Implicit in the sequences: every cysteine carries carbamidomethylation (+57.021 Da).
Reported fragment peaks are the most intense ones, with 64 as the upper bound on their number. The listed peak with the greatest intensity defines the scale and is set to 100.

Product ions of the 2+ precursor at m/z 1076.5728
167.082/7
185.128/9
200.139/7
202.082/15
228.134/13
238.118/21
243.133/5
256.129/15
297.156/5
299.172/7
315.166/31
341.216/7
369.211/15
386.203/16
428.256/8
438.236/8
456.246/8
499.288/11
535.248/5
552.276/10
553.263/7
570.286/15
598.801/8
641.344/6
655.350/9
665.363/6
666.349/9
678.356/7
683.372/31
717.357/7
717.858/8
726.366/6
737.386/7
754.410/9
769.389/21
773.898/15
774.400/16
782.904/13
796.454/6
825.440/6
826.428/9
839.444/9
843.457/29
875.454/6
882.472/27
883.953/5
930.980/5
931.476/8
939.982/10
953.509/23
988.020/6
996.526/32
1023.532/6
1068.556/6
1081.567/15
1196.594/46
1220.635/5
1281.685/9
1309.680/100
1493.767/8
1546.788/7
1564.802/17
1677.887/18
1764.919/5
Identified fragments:
| m/z | ion |
|---|---|
| 843.457 | y9 |
| 243.133 | b2 +LE |
| 769.389 | b6 |
| 882.472 | b7 +L |
| 953.509 | b8 +A |
| 1081.567 | b9 +Q |
| 1196.594 | b10 +D |
| 598.801 | b10^2+ |
| 1309.680 | b11 +L |
| 1493.767 | b13 +PS |
| 1564.802 | b14 +A |
| 782.904 | b14^2+ |
| 1677.887 | b15 +L |
| 839.444 | b15^2+ |
| 1764.919 | b16 +S |
| 939.982 | b17^2+ +N |
| 996.526 | b18^2+ +L |
| 825.440 | y9-H2O |
| 826.428 | y9-NH3 |
| 1546.788 | b14-H2O |
| 773.898 | b14-H2O^2+ |
| 930.980 | b17-H2O^2+ |
| 931.476 | b17-NH3^2+ |
| 988.020 | b18-NH3^2+ |
| 1023.532 | b19-NH3^2+ |
| 1281.685 | a11 |
| 185.128 | internal LA |
| 200.139 | internal NL-CO |
| 202.082 | internal SN |
| 228.134 | internal NL |
| 238.118 | internal PSA-H2O |
| 256.129 | internal PSA |
| 297.156 | internal LSN-H2O |
| 299.172 | internal NLA |
| 315.166 | internal LSN |
| 369.211 | internal LPSA |
| 386.203 | internal ALSN |
| 456.246 | internal PSALS |
| 570.286 | internal PSALSN |
| 774.400 | b14-H2O^2+ iso1 |
Putative IDs:
1) LEEFLHLAQDLPSALSNLAA	99%
Formula: C97H154N24O31
Monoisotopic mass: 2151.1212 Da
Precursor mass error: +4.6 ppm
Share of listed intensity explained: 77%
Bonds covered: 13 of 19
Measured neutral mass: 2151.131 Da
Residues the ladder does not order: L1-E2, E3-H6, P12-S13

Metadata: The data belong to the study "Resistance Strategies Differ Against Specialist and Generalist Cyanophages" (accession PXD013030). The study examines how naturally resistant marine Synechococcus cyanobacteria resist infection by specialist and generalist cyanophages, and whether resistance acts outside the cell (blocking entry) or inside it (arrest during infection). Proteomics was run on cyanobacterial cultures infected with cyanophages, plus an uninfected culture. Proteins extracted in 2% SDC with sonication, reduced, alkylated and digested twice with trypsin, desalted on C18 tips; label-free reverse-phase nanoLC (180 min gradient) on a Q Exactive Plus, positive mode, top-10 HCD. Sample details: organism: Synechococcus; treatment: cyanophage infection. The digestion used trypsin. The fragmentation method was HCD.